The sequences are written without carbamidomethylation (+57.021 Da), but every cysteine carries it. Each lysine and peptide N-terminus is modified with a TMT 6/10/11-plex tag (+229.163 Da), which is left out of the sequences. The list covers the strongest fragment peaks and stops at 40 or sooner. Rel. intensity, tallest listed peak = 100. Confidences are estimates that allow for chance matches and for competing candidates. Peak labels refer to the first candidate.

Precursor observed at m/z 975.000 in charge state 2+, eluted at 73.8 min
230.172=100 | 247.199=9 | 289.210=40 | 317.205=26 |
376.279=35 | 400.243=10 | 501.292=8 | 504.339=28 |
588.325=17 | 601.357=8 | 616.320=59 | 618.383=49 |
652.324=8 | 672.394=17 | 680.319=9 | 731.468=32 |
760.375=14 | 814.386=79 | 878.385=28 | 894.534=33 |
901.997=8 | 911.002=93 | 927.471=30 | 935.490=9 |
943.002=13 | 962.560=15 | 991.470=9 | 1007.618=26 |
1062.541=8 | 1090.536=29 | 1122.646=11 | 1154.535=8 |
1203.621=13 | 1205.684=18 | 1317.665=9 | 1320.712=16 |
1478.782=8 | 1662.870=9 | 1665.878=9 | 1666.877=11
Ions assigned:
tag ion 230.172
a1 289.210
b1 317.205
y1 376.279
b2-CH4SO 400.243
b3-CH4SO 501.292
y2 504.339
y3-NH3 601.357
b4-CH4SO 616.320
y3 618.383
a4 652.324
b4 680.319
y4 731.468
b6-CH4SO 878.385
y5 894.534
p-CH4SO^2 943.002
b7-CH4SO 991.470
y6 1007.618
y7 1122.646
b8-CH4SO 1154.535
y8-CH4SO 1205.684
y9-CH4SO 1320.712
Possible peptides:
#1 SM[Oxidation]TDM[Oxidation]DIYLNQK (0.99)
PTMs: oxidation on M2 and oxidation on M5
Chemical formula: C77[13C]8H139N17[15N]2O28S2
Theoretical neutral mass: 1947.9687 Da
Cleavages seen: 9 of 11
From protein: ABC transporter substrate-binding protein (Dhaf_4553, B8FWQ6)
Location: 295-306
Species: Desulfitobacterium hafniense
Precursor neutral mass: 1947.985 Da
Order not shown by the fragments: M2-D4

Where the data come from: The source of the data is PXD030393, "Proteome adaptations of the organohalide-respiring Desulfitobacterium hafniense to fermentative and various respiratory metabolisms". Sample: Desulfitobacterium hafniense DCB-2. Proteolysis: trypsin. The spectra come from Orbitrap Fusion Lumos, and fragmentation was by HCD.